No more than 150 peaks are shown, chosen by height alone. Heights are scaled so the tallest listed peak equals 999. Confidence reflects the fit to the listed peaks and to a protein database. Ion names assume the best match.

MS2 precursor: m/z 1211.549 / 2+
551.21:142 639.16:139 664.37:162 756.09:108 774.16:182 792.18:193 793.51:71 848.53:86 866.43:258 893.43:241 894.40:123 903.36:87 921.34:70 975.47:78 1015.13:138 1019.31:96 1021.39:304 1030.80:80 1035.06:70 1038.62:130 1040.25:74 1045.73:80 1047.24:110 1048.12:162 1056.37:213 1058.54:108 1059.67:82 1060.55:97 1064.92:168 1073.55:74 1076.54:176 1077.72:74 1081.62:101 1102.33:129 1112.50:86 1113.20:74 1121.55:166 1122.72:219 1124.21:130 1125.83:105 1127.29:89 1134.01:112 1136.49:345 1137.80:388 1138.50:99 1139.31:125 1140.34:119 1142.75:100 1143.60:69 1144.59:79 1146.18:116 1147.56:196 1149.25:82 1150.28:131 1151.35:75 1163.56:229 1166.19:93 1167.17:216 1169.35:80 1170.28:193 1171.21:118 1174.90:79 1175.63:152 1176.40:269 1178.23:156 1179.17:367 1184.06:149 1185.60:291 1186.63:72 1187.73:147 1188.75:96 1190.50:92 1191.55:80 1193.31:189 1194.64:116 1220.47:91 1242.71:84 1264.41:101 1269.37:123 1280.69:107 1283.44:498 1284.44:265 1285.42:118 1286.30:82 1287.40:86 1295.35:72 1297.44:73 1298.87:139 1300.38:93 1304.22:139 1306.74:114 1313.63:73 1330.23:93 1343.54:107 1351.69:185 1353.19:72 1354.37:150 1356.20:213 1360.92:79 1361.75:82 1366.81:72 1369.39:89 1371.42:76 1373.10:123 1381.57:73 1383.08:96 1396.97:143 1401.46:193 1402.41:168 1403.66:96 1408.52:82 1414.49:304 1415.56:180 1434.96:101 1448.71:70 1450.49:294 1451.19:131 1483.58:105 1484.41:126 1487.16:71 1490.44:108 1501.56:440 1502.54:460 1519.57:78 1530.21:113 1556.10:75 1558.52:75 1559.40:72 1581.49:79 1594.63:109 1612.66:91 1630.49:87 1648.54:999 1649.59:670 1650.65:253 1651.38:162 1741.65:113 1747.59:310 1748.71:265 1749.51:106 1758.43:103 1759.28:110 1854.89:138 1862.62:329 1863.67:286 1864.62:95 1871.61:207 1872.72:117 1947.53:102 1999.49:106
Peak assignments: 551.21 (y4), 664.37 (y5), 792.18 (y6), 893.43 (y7), 1021.39 (y8), 1136.49 (y9), 1283.44 (y10), 1414.49 (y11), 1501.56 (y12), 1648.54 (y13), 1747.59 (y14), 1862.62 (y15), 975.47 (y16^2+), 1147.56 (y20^2+), 774.16 (b9), 921.34 (b10), 1139.31 (b12), 1401.46 (b14), 1630.49 (b16), 1758.43 (b17), 1871.61 (b18), 756.09 (b9-H2O), 903.36 (b10-H2O), 1269.37 (b13-NH3), 894.40 (y7 isotope), 1284.44 (y10 isotope), 1402.41 (b14 isotope), 1415.56 (y11 isotope), 1502.54 (y12 isotope), 1649.59 (y13 isotope), 1748.71 (y14 isotope), 1759.28 (b17 isotope), 1863.67 (y15 isotope), 1872.72 (b18 isotope)
What it could be: {"AGAEGSSN(deam)VFSMFDQTQIQEFK": 0.90}
Modified residues: deamidation on N8; Chemical formula: C105H156N26O38S; Matched intensity: 38%; Bonds covered: 14 of 21; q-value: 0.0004; Measured neutral mass: 2421.083 Da

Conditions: The peptides result from digestion with trypsin. The technique used to fragment the peptides was CID. Expect fragment mass errors of up to 0.5 m/z.